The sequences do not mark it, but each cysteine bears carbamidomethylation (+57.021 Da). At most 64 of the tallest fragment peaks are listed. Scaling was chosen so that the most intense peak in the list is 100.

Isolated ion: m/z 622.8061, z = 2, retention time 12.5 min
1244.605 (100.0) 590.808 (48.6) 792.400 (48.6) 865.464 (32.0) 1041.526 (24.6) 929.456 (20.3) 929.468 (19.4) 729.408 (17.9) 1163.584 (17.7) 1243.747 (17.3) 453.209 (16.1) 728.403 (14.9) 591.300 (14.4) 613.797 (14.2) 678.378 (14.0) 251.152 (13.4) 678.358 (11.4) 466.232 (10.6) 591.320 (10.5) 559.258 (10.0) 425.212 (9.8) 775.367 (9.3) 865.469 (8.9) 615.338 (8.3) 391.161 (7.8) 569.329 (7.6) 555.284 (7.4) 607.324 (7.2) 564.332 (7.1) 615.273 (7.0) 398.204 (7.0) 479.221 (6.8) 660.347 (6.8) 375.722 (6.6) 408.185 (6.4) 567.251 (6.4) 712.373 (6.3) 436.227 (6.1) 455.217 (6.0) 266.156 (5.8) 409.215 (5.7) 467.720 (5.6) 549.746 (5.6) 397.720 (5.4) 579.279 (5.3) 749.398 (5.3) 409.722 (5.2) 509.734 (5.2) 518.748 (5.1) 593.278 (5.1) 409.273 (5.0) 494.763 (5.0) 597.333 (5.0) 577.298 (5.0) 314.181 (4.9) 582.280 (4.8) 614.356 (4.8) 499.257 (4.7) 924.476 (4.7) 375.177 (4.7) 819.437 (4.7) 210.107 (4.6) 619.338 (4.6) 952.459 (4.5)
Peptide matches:
1. SDLHNAKANM(+15.99)K (99%)
Mods: oxidation on M10; Formula: C50H85N17O18S; Monoisotopic mass: 1243.5979 Da; Mass error: -0.2 ppm; Intensity explained: 54%; Cleavages seen: 8 of 10; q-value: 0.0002; Protein: Aspartate carbamoyltransferase catalytic subunit (pyrB, P0A788); Position in protein: 253-263; Taxon: Escherichia coli; Measured neutral mass: 1243.598 Da
Annotation:
m/z 1244.61: parent
m/z 590.81: parent-CH4SO^2
m/z 792.40: y7
m/z 865.46: y8-CH4SO
m/z 929.46: y8
m/z 453.21: b4
m/z 728.40: y7-CH4SO
m/z 613.80: parent-H2O^2
m/z 678.36: y6
m/z 425.21: a4
m/z 775.37: y7-NH3
m/z 391.16: y3-NH3
m/z 607.32: y5
m/z 479.22: y4
m/z 408.19: y3
m/z 567.25: b5
m/z 436.23: internal-LHNA
m/z 467.72: b9-NH3^2
m/z 549.75: b10^2
m/z 579.28: y10^2
m/z 314.18: internal-NAK
m/z 614.36: y6-CH4SO
m/z 375.18: b7-NH3^2

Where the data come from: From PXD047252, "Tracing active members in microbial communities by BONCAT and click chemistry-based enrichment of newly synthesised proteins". Species in the dataset: Saccharomyces cerevisiae and Escherichia coli str. K-12 substr. W3110. The sample: extract: newly synthesised protein eluate (amino acid-blocked streptavidin beads). Proteolysis was carried out with trypsin. Source instrument: Bruker Daltonics timsTOF series.